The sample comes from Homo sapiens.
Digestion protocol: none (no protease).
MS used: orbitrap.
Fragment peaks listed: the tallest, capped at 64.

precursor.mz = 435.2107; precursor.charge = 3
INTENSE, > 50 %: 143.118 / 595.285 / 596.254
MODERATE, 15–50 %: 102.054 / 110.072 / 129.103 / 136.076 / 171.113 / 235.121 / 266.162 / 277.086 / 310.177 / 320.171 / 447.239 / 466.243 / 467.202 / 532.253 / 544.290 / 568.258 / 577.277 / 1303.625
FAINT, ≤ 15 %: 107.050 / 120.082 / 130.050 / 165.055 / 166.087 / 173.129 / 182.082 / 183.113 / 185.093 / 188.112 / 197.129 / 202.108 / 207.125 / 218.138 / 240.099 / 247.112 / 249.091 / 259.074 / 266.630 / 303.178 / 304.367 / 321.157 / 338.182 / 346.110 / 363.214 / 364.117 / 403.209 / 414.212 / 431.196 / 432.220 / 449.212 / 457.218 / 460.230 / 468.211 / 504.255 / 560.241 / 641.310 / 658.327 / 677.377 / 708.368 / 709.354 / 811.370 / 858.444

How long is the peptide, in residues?
Residues: 9.

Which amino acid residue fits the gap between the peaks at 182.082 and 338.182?
Observed difference: 156.100. Matching residue: arginine (R). Residue mass: 156.101.

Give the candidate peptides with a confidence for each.
#1 RYM(ox)ELEQRY: 99%

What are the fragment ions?
596.25 (b4), 595.29 (y4), 136.08 (Imm-Y), 466.24 (y3), 467.20 (b3), 102.05 (Imm-E), 568.26 (a4), 577.28 (y4-H2O), 532.25 (b4-CH4SO), 320.17 (b2), 182.08 (y1), 414.21 (int EQR), 403.21 (b3-CH4SO), 449.21 (y3-NH3), 338.18 (y2), 708.37 (y5), 321.16 (y2-NH3)

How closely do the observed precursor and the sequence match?
The calculated m/z is 435.2082, so the error is +5.8 ppm.